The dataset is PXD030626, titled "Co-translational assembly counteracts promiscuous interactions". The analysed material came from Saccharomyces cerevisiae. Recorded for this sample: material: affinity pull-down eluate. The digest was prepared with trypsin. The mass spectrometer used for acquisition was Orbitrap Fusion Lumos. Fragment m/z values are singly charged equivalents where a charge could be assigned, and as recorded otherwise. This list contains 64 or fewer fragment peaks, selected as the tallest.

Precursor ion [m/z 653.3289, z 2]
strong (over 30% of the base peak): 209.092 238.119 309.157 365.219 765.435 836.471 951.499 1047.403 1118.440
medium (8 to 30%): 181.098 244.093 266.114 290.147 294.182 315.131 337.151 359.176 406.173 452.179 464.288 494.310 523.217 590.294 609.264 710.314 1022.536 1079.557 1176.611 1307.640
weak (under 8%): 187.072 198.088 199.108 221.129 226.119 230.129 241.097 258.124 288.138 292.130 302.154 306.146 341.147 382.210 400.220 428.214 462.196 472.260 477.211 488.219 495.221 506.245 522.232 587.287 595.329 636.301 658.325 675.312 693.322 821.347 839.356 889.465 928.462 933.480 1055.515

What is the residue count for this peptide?
The peptide has 13 residues.

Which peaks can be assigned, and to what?
294.182	y2 +FK
365.219	y3 +A
464.288	y4 +V
595.329	y5 +M
765.435	y7 +IG
836.471	y8 +A
951.499	y9 +N[Deamidated]
1022.536	y10 +A
1079.557	y11 +G
1176.611	y12 +P
209.092	b2-H2O
266.114	b3-H2O
337.151	b4-H2O
452.179	b5-H2O
523.217	b6-H2O
636.301	b7-H2O
693.322	b8-H2O
199.108	a2
187.072	AN[Deamidated] internal
226.119	PGA internal
244.093	GAN[Deamidated] internal
288.138	GMV internal
302.154	IGM internal
315.131	GAN[Deamidated]A internal
341.147	PGAN[Deamidated] internal
359.176	GMVA internal

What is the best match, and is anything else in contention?
EPGAN[Deamidated]AIGMVAFK (confident, 99%)

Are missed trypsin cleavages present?
None were missed.

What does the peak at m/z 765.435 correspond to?
The signal at m/z 765.435 corresponds to y7, namely the last 7 residues (IGMVAFK), charge 1+.